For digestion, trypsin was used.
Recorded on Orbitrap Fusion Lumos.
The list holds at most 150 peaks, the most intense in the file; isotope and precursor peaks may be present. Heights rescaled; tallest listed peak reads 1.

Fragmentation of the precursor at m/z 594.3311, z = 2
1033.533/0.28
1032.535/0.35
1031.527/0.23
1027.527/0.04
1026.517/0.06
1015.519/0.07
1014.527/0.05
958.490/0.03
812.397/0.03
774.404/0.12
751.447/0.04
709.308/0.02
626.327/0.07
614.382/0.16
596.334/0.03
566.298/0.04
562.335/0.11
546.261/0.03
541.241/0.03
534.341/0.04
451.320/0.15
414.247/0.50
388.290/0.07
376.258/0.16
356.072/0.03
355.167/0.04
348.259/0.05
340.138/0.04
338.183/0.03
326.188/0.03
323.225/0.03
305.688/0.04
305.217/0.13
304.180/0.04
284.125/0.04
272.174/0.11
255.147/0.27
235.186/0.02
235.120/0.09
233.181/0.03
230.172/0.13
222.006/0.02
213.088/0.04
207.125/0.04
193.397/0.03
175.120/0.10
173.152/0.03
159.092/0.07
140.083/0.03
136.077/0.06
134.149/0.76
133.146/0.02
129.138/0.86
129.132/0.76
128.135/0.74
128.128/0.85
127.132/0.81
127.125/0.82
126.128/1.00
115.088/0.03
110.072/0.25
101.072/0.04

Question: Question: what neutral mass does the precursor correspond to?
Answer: 1186.648 Da [(m/z − 1.00728) × 2].

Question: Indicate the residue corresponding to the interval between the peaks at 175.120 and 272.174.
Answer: A gap of 97.054 fits proline (P), residue mass 97.053.

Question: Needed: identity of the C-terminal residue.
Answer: Arginine, written R.

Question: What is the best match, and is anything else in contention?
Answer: [+304.2071]-AWPDAAPR (probable)

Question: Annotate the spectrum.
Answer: {"126.13": "tag reporter", "127.13": "tag reporter", "127.13": "tag reporter", "128.13": "tag reporter", "128.14": "tag reporter", "129.13": "tag reporter", "129.14": "tag reporter", "133.15": "tag reporter", "134.15": "tag reporter", "159.09": "immonium W", "175.12": "y1", "255.15": "y2-NH3", "272.17": "y2", "284.13": "int(PDA)", "305.22": "intact tag", "326.19": "y3-NH3", "348.26": "a1", "376.26": "b1", "414.25": "y4", "534.34": "a2", "562.34": "b2", "626.33": "y6", "774.40": "b4", "812.40": "y7"}

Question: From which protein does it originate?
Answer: Divergent protein kinase domain 1B (Dipk1b, Q99ML4), residues 127 to 134.

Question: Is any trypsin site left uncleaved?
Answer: It has none.

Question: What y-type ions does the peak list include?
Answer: y1, y2, y4, y6 and y7.